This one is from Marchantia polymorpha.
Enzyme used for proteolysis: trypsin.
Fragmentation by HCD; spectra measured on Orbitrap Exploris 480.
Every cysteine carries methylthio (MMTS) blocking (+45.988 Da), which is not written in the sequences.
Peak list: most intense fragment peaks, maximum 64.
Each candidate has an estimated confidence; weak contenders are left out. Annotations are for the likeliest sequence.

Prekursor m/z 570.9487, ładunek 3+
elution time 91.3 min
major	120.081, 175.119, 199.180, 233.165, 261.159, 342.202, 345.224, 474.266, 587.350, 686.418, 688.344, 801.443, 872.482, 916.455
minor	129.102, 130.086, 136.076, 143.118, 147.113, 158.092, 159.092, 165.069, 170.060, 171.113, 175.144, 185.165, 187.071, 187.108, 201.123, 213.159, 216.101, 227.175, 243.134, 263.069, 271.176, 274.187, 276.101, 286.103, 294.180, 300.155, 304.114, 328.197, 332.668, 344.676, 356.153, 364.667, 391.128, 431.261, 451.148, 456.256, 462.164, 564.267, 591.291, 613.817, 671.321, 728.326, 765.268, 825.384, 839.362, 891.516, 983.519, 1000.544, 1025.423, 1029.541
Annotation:
y(1) +R	175.119
y(3) +GL	345.224
y(4) +E	474.266
y(5) +I	587.350
y(5) 2+	294.180
y(6) +V	686.418
y(7) +D	801.443
y(8) +A	872.482
y(9) +Q	1000.544
b(2) +LF	261.159
b(5) +STD	564.267
b(7) +M[Oxidation]Q	839.362
b(9) +AD	1025.423
y(1)-NH3	158.092
y(2)-NH3	271.176
y(3)-NH3	328.197
y(4)-H2O	456.256
y(9)-NH3	983.519
a(2)	233.165
GL-CO internal	143.118
GL internal	171.113
VI-CO internal	185.165
AD internal	187.071
VI internal	213.159
IE internal	243.134
DM[Oxidation] internal	263.069
M[Oxidation]Q internal	276.101
STD-H2O internal	286.103
IEG internal	300.155
STD internal	304.114
DM[Oxidation]Q internal	391.128
STDM[Oxidation] internal	451.148
DM[Oxidation]QA internal	462.164
imm F	120.081
Peptide call: LFSTDM[Oxidation]QADVIEGLR [very strong]
Mods: oxidation on M6 | Elemental formula: C73H119N19O26S | Theoretical neutral mass: 1709.8294 Da | Matched intensity: 59% | Bonds covered: 10 of 14 | Source protein: Uncharacterized protein (AXG93_399s1250, A0A176WL04) | Location: 915-929
Another precursor seems to contribute: LIDLPGMEVR (2+, m/z 571.81): b(2) 227.175, y(2) 274.187, b(3) 342.202, y(5) 591.291, y(6) 688.344, y(8) 916.455, y(9) 1029.541